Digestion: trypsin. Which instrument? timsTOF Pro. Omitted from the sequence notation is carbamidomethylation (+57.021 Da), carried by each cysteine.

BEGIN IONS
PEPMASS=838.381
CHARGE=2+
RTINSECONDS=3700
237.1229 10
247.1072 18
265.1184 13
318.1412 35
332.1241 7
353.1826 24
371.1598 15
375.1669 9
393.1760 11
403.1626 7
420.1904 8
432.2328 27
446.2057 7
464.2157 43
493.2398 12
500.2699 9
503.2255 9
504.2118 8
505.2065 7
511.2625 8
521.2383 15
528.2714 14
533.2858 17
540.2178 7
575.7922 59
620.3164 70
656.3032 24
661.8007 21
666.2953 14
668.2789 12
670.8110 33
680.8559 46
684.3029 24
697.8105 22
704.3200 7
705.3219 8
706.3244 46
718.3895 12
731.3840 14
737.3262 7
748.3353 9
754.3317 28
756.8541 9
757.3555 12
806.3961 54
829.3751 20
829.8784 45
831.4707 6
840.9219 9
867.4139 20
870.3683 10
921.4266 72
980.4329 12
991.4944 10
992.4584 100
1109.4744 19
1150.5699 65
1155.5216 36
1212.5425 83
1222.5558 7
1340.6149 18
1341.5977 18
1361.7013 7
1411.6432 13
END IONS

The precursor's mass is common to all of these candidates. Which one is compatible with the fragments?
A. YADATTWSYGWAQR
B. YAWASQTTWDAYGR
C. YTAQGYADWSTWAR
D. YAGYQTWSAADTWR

C
Match counts for b and y ions: 2 for A, 1 for B, 18 for C and 4 for D.

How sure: almost certain, 99%
Ion assignments: 237.1229: a2, 247.1072: b2-H2O, 265.1184: b2, 318.1412: b3-H2O, 375.1669: int WST, 420.1904: int AQGY, 432.2328: y3, 446.2057: b4-H2O, 464.2157: b4, 493.2398: a5, 503.2255: b5-H2O, 504.2118: b5-NH3, 521.2383: b5, 533.2858: y4, 620.3164: y5, 656.3032: a6, 661.8007: y11-H2O 2+, 666.2953: b6-H2O, 670.8110: y11 2+, 684.3029: b6, 697.8105: y12-NH3 2+, 706.3244: y12 2+, 737.3262: b7-H2O, 748.3353: y13-NH3 2+, 756.8541: y13 2+, 757.3555: y13 2+ isotope, 806.3961: y6, 829.3751: precursor-H2O 2+, 829.8784: precursor-NH3 2+, 870.3683: b8, 921.4266: y7, 992.4584: y8, 1155.5216: y9, 1212.5425: y10, 1340.6149: y11, 1411.6432: y12